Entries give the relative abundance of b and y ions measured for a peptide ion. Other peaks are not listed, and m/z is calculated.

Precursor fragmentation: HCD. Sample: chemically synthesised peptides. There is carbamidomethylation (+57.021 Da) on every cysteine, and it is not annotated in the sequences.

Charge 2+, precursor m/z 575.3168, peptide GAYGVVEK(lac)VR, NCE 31
129.066[6] "b2"
175.119[18] "y1"
274.187[9] "y2"
292.129[8] "b3"
349.151[25] "b4"
351.711[3] "y5^2"
401.245[2] "y6^2"
429.756[1] "y7^2"
438.727[1] "b8^2"
448.219[6] "b5"
474.303[15] "y3"
511.287[2] "y8^2"
547.287[1] "b6"
603.346[46] "y4"
676.330[1] "b7"
702.414[100] "y5"
801.483[20] "y6"
858.504[71] "y7"
876.446[1] "b8"
975.515[2] "b9"
1021.568[10] "y8"

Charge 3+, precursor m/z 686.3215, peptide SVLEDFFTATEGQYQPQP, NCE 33
116.071[77] "y1"
187.108[99] "b2"
244.129[5] "y2"
300.192[24] "b3"
341.182[100] "y3"
429.234[8] "b4"
469.241[4] "y4"
544.261[7] "b5"
691.330[14] "b6"
838.398[8] "b7"
939.446[6] "b8"
1010.483[2] "b9"
1111.531[2] "b10"
1240.573[2] "b11"

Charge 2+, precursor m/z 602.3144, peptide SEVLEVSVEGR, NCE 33
175.119[15] "y1"
217.082[100] "b2"
232.140[16] "y2"
316.150[53] "b3"
361.183[9] "y3"
429.234[8] "b4"
460.251[9] "y4"
547.283[51] "y5"
558.277[5] "b5"
646.352[64] "y6"
657.345[1] "b6"
775.394[87] "y7"
888.479[90] "y8"
987.547[28] "y9"

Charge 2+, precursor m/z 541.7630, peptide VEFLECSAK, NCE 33
147.113[5] "y1"
218.150[4] "y2"
229.118[54] "b2"
305.182[11] "y3"
354.173[2] "y6^2"
376.187[6] "b3"
427.707[2] "y7^2"
465.213[28] "y4"
594.255[43] "y5"
707.339[37] "y6"
854.408[100] "y7"
983.450[26] "y8"

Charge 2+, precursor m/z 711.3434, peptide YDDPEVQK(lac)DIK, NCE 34
147.113[60] "y1"
260.197[32] "y2"
279.098[37] "b2"
375.224[12] "y3"
394.124[30] "b3"
514.785[42] "y8^2"
572.298[3] "y9^2"
575.340[33] "y4"
620.220[6] "b5"
703.398[48] "y5"
719.288[4] "b6"
802.467[53] "y6"
931.509[36] "y7"
1028.562[100] "y8"
1143.589[23] "y9"
1258.616[19] "y10"

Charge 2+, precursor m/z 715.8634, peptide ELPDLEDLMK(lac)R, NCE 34
175.119[31] "y1"
243.134[18] "b2"
375.235[14] "y2"
455.214[19] "b4"
506.276[27] "y3"
594.800[53] "y9^2"
619.360[49] "y4"
734.387[85] "y5"
863.429[94] "y6"
976.513[87] "y7"
1091.540[100] "y8"
1188.593[86] "y9"

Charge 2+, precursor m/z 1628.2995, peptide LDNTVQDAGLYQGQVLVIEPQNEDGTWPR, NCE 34
272.172[31] "y2"
616.320[78] "y5"
1199.544[100] "y10"
1328.587[47] "y11"
1441.671[30] "y12"
1540.739[35] "y13"

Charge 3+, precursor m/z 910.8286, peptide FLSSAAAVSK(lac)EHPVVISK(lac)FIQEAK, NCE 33
147.113[22] "y1"
218.150[26] "y2"
261.160[73] "b2"
347.193[20] "y3"
348.192[24] "b3"
435.224[7] "b4"
475.251[25] "y4"
506.261[8] "b5"
577.298[12] "b6"
588.335[18] "y5"
648.335[6] "b7"
735.404[15] "y6"
784.446[12] "y13^2"
935.520[6] "y7"
949.025[10] "y15^2"
992.541[43] "y16^2"
1022.552[25] "y8"
1042.075[44] "y17^2"
1077.594[42] "y18^2"
1113.112[51] "y19^2"
1135.636[19] "y9"
1148.631[22] "y20^2"
1192.147[21] "y21^2"
1192.647[36] "b21^2"
1234.704[17] "y10"
1235.663[62] "y22^2"
1333.773[16] "y11"
1430.825[100] "y12"
1567.884[25] "y13"
1696.927[11] "y14"
1984.075[5] "y16"

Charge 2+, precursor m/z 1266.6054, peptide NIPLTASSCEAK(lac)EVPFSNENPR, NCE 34
175.119[4] "y1"
228.134[5] "b2"
272.172[10] "y2"
325.187[4] "b3"
386.215[5] "y3"
515.257[3] "y4"
610.356[1] "b6"
629.300[5] "y5"
716.332[6] "y6"
863.401[4] "y7"
960.453[100] "y8"
1059.522[20] "y9"
1188.564[18] "y10"
1388.680[11] "y11"
1459.718[11] "y12"
1588.760[6] "y13"

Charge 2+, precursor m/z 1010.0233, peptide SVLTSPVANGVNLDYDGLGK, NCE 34
147.113[39] "y1"
187.108[100] "b2"
204.134[42] "y2"
300.192[45] "b3"
317.218[12] "y3"
374.240[45] "y4"
401.239[15] "b4"
489.267[25] "y5"
652.330[41] "y6"
766.391[22] "y15^2"
767.357[35] "y7"
880.441[34] "y8"
994.484[53] "y9"
1093.552[10] "y10"
1150.574[51] "y11"
1264.617[32] "y12"
1335.654[43] "y13"
1531.775[33] "y15"

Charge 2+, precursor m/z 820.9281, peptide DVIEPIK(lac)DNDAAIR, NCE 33
175.119[27] "y1"
215.103[51] "b2"
288.203[5] "y2"
328.187[21] "b3"
430.277[11] "y4"
592.817[38] "y10^2"
659.347[20] "y6"
774.374[25] "y7"
974.490[41] "y8"
1087.574[8] "y9"
1184.627[100] "y10"
1313.670[24] "y11"
1426.754[9] "y12"

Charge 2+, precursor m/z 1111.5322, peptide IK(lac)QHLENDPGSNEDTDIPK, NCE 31
147.113[8] "y1"
244.166[100] "y2"
314.207[13] "b2"
357.250[12] "y3"
442.266[22] "b3"
573.324[8] "y5"
579.325[17] "b4"
688.351[2] "y6"
692.409[21] "b5"
767.860[7] "b13^2"
817.394[4] "y7"
821.452[34] "b6"
890.903[7] "y16^2"
931.437[2] "y8"
933.411[1] "b16^2"
989.953[12] "b17^2"
1018.469[4] "y9"
1038.479[7] "b18^2"
1050.521[42] "b8"
1172.543[33] "y11"
1405.671[3] "b12"
1530.655[6] "y14"
1643.740[5] "y15"
1780.798[11] "y16"

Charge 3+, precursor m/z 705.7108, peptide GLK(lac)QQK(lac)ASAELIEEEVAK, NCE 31
147.113[14] "y1"
171.113[6] "b2"
218.150[14] "y2"
250.147[1] "b4^2"
288.155[4] "y5^2"
317.218[6] "y3"
371.229[16] "b3"
409.219[2] "y7^2"
414.235[8] "b6^2"
446.261[7] "y4"
449.753[2] "b7^2"
465.761[1] "y8^2"
493.269[3] "b8^2"
499.287[8] "b4"
528.788[2] "b9^2"
575.304[13] "y5"
593.309[2] "b10^2"
609.317[1] "y11^2"
627.346[6] "b5"
649.851[1] "b11^2"
704.346[24] "y6"
706.393[100] "b12^2"
744.893[1] "y13^2"
817.430[25] "y7"
827.462[7] "b6"
835.436[2] "b14^2"
898.499[2] "b7"
899.957[1] "b15^2"
930.514[10] "y8"
973.010[1] "y16^2"
985.531[2] "b8"
1056.568[1] "b9"
1059.557[10] "y9"
1130.594[6] "y10"
1185.611[4] "b10"
1217.626[5] "y11"
1288.663[2] "y12"
1669.864[1] "b14"